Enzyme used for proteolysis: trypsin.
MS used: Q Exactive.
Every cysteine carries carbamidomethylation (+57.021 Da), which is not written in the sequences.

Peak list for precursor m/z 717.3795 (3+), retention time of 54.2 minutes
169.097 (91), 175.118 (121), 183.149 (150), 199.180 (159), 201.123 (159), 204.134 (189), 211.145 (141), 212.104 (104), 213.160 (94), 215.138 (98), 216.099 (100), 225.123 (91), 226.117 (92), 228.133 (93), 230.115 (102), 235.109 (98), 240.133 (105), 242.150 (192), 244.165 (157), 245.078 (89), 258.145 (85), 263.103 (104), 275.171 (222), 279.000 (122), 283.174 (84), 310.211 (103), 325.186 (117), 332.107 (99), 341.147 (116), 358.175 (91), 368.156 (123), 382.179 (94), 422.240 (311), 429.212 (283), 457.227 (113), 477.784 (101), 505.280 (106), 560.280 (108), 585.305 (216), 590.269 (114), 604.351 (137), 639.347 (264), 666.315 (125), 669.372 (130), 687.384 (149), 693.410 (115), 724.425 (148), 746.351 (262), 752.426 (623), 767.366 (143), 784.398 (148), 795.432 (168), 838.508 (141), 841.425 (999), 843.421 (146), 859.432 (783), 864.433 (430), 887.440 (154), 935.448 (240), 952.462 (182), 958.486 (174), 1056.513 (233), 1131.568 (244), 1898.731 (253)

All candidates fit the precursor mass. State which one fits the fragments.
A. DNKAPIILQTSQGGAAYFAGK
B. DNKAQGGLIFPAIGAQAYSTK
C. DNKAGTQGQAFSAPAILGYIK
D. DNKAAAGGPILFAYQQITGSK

DNKAPIILQTSQGGAAYFAGK, candidate A.

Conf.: 0.99
Peak assignments: 204.13 = y2 | 275.17 = y3 | 422.24 = y4 | 585.31 = y5 | 784.40 = y8 | 841.43 = y9 | 1056.51 = y11 | 358.18 = b3 | 429.21 = b4 | 639.35 = b6 | 752.43 = b7 | 258.15 = y3-NH3 | 767.37 = y8-NH3 | 952.46 = y10-NH3 | 341.15 = b3-NH3 | 382.18 = internal AYF